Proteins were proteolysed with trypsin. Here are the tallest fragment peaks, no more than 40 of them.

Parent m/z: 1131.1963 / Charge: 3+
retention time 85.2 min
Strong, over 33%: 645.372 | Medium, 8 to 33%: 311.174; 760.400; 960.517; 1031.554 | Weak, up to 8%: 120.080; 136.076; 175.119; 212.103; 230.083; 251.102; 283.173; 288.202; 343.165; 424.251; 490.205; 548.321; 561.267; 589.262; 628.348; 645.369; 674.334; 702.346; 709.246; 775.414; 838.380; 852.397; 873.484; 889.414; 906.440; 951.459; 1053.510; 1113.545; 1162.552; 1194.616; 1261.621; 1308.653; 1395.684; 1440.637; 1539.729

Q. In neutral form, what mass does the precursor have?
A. The calculation (m/z − 1.00728) × 3 returns 3390.567 Da.

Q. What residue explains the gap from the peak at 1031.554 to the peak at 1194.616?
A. A difference of 163.062 is observed; it matches tyrosine (Y), residue mass 163.063.

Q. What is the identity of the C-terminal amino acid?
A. R, arginine.

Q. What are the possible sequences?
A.
1. DYPNVLGFFSGNEVINDDSNYASIDPPYIR (prob. 99%)

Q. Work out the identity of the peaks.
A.
F immonium	120.080
Y immonium	136.076
y1	175.119
internal PN	212.103
a2	251.102
y2	288.202
internal PNV	311.174
y4	548.321
a5	561.267
b5	589.262
y5-17	628.348
y5	645.372
b6	702.346
y6	760.400
y7	873.484
b8-17	889.414
b8	906.440
y8	960.517
y9	1031.554
b9	1053.510
y10	1194.616
y11	1308.653
y12	1395.684
b13	1440.637
b14	1539.729

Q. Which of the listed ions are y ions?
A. y1, y2, y4, y5, y6, y7, y8, y9, y10, y11 and y12.